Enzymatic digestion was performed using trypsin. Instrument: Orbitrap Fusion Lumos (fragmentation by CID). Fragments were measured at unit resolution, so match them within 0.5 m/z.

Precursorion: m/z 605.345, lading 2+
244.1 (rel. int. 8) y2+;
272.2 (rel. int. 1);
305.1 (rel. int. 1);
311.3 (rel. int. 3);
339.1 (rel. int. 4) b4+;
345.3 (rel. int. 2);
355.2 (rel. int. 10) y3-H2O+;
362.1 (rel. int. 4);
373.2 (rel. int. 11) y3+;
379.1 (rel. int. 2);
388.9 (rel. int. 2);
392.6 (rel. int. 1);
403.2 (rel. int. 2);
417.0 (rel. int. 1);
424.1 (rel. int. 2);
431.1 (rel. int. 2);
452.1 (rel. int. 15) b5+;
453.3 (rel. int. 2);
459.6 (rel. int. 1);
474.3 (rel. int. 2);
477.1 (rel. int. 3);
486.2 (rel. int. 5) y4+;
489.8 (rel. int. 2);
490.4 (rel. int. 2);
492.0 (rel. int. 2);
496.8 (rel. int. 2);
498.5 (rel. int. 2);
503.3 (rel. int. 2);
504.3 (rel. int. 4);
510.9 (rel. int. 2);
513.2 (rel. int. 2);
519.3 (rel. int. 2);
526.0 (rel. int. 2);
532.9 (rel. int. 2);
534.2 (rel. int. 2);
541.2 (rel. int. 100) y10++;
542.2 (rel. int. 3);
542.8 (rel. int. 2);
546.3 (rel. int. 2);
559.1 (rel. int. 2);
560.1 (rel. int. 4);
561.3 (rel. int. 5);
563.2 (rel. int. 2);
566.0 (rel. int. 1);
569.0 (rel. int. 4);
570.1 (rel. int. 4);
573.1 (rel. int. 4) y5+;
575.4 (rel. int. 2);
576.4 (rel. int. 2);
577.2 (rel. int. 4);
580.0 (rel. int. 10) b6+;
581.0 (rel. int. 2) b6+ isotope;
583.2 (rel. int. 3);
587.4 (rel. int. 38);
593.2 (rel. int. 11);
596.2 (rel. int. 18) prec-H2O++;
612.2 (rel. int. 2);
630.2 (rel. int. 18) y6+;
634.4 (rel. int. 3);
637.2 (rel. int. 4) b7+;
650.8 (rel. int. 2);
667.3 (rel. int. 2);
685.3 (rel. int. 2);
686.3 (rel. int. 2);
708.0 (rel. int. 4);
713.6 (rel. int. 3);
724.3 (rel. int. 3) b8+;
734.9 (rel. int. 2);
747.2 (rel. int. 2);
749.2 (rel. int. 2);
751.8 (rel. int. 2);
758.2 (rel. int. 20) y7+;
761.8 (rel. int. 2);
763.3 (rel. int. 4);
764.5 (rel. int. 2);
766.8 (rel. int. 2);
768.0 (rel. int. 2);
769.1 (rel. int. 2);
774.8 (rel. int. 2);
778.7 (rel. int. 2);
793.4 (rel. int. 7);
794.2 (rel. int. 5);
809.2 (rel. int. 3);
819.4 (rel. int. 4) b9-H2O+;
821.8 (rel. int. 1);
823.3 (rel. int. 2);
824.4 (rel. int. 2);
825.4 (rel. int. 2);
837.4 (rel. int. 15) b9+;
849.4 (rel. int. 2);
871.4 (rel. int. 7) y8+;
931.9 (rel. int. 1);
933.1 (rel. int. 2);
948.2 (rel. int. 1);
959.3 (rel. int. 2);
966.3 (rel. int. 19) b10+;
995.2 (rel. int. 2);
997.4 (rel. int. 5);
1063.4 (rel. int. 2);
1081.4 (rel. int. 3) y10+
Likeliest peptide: GAPLIQGSIEPK
Probability: 0.99
Intensity explained: 55% | Backbone bonds with an ion: 8 of 11 | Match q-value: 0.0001